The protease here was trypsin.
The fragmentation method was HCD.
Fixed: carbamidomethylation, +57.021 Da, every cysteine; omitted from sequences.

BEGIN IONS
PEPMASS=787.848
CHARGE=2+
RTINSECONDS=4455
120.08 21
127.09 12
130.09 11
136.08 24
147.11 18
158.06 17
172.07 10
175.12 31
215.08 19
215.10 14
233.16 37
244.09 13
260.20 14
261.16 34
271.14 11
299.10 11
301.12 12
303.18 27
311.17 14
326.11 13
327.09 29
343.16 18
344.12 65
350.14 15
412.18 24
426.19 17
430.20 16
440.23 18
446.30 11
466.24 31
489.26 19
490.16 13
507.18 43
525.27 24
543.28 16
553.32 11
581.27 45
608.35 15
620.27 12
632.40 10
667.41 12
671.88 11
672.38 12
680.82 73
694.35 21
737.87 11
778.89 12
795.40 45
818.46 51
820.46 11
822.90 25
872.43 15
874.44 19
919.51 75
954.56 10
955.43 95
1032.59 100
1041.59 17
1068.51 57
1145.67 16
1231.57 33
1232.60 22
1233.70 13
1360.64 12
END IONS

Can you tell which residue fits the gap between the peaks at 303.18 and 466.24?
The residue matching the gap of 163.06 is tyrosine (Y), residue mass 163.06.

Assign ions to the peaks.
955.43 → y7
680.82 → y10^2
344.12 → b3
1068.51 → y8
795.40 → y6
581.27 → y4
507.18 → b4
1231.57 → y9
175.12 → y1
466.24 → y3
327.09 → b3-17
303.18 → y2
136.08 → imm. Y
694.35 → y5
215.08 → b2
158.06 → b1
350.14 → internal-GEY
326.11 → b3-18
490.16 → b4-17
620.27 → b5

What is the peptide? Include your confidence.
[+43.0058]-NGEYLCTLDYQR
Conf.: 0.99

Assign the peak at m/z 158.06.
The identity of the m/z 158.06 peak is b1: the first residue (N), charge 1+.